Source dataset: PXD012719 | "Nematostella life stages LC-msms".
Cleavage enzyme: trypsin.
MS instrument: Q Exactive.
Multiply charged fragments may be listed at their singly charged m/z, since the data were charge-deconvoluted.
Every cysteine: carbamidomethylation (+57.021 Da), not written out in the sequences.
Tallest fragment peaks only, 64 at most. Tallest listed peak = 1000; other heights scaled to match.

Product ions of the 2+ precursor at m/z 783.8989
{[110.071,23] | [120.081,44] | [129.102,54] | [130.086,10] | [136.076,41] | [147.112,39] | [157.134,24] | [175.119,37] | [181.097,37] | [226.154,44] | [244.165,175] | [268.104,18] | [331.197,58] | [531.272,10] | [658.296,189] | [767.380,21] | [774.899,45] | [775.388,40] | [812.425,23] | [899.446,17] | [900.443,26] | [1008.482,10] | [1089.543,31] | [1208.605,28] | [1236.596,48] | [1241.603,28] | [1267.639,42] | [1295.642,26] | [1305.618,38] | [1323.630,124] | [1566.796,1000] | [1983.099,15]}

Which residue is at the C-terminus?
It is lysine (K).

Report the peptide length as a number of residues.
Length: 13 residues.

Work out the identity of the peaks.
{"147.11": "y1", "244.17": "y2", "331.20": "y3", "1267.64": "y10", "812.43": "b7", "1236.60": "b10", "1323.63": "b11", "129.10": "y1-H2O", "130.09": "y1-NH3", "226.15": "y2-H2O", "1008.48": "y8-H2O", "1305.62": "b11-H2O", "157.13": "a2", "1208.61": "a10", "1295.64": "a11", "774.90": "parent-H2O 2+", "775.39": "parent-NH3 2+", "1566.80": "parent", "120.08": "immonium F", "136.08": "immonium Y"}

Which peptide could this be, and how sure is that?
ALDQIRDNYFSPK [confident]

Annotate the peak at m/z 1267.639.
The peak at m/z 1267.639 is y10: the last 10 residues (QIRDNYFSPK), charge 1+.

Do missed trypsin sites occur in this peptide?
Missed sites: 1, after R6.